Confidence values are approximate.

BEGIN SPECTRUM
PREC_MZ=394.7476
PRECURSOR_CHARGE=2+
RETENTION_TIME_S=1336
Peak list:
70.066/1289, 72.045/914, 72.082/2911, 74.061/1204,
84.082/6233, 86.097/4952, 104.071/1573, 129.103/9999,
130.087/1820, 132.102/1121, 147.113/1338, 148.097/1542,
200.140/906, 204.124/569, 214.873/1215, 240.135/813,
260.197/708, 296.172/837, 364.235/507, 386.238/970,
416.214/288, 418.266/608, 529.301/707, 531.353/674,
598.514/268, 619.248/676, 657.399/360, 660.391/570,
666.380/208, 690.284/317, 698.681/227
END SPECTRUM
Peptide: KEISAKL (confidence 99%)
Modifications: none
Error: +0.4 ppm
Share of listed intensity explained: 38%
Cleavages seen: 5 of 6
Ions assigned:
132.10,y1+
260.20,y2+
418.27,y4+
531.35,y5+
660.39,y6+
529.30,b5+
657.40,b6+
240.14,b2-H2O+
386.24,prec-NH3++
84.08,immonium K-NH3
86.10,immonium L/I

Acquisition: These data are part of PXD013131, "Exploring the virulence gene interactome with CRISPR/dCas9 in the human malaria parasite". This sample is of Plasmodium falciparum 3D7 origin. The sample: strain: 3D7. The protease here was trypsin. Fragment spectra were generated by HCD and measured on Q Exactive HF-X.